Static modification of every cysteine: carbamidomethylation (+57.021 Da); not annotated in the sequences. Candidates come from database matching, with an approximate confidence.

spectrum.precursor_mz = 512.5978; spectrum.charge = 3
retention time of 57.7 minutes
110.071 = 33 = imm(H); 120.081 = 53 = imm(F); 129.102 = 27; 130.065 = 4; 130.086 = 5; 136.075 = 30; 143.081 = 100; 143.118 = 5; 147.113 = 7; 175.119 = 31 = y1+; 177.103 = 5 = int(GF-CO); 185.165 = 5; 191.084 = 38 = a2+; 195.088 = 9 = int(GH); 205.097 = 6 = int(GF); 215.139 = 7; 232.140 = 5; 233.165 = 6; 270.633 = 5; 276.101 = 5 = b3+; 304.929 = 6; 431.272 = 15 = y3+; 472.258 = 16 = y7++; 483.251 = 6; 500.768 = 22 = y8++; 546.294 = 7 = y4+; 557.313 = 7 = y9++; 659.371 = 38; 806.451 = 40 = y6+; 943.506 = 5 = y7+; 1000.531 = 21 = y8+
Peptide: SMGFIGHFLDQKR
Estimated confidence: very high, 99%
Precursor error: +0.1 ppm | Explained intensity: 55%

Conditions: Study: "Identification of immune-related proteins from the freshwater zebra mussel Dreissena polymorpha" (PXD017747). The biological material was derived from Dreissena polymorpha. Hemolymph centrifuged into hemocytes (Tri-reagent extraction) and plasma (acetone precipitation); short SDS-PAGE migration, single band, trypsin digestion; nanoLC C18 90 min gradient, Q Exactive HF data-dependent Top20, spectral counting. Digestion was done with trypsin. Source instrument: Q Exactive HF.